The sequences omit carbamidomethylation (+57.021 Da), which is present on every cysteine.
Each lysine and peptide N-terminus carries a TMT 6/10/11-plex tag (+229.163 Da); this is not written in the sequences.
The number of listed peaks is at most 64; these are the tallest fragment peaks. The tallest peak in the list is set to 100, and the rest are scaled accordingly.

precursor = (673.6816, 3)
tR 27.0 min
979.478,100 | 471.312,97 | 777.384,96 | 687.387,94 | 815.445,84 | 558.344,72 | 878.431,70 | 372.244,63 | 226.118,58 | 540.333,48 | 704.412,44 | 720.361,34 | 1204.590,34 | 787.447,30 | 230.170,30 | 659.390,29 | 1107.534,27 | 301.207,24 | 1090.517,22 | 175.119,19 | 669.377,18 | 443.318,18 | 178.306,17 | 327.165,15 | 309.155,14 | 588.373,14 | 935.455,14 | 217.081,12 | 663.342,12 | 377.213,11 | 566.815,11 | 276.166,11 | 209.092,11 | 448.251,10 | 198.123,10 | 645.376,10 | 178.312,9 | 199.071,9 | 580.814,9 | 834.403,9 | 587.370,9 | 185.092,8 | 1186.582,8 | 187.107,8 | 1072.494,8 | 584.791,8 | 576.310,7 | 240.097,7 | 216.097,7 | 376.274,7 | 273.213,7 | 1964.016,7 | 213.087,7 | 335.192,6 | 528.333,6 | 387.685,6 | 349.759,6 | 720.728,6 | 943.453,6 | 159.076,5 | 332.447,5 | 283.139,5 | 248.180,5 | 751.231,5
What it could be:
1. AAVSEQPQTTGGSQATTR	secure, 99%
Formula: C79[13C]4H140N25[15N]O32
Calculated mass: 2018.0232 Da
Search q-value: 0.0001
From protein: Ladinin-1 (Lad1, P57016)
Protein's organism: Mus musculus
Neutral mass: 2018.023 Da
Ions assigned: 175.12 is y(1)+ | 276.17 is y(2)+ | 377.21 is y(3)+ | 448.25 is y(4)+ | 576.31 is y(5)+ | 663.34 is y(6)+ | 720.36 is y(7)+ | 777.38 is y(8)+ | 878.43 is y(9)+ | 979.48 is y(10)+ | 1107.53 is y(11)+ | 1204.59 is y(12)+ | 301.21 is b(1)+ | 372.24 is b(2)+ | 471.31 is b(3)+ | 558.34 is b(4)+ | 687.39 is b(5)+ | 815.45 is b(6)+ | 1090.52 is y(11)-NH3+ | 1186.58 is y(12)-H2O+ | 540.33 is b(4)-H2O+ | 669.38 is b(5)-H2O+ | 273.21 is a(1)+ | 443.32 is a(3)+ | 659.39 is a(5)+ | 787.45 is a(6)+ | 159.08 is internal-TG | 187.11 is internal-VS | 198.12 is internal-QP-CO | 199.07 is internal-SE-H2O | 216.10 is internal-SQ | 217.08 is internal-SE | 226.12 is internal-QP | 309.16 is internal-PQT-H2O | 327.17 is internal-PQT | 230.17 is tag ion

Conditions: Species of origin: Mus musculus. Gnotobiotic mice were colonized with a bacterial consortium, a fungal consortium, both, or kept germ-free to study how gut fungi change the host proteome. Jejunal tissue was analysed with TMT 6-plex labelling, with several samples mixed in each run. Experimental condition: material: jejunal tissue. Protein cleavage by trypsin. MS2 spectra: HCD, acquired on Orbitrap Fusion Lumos.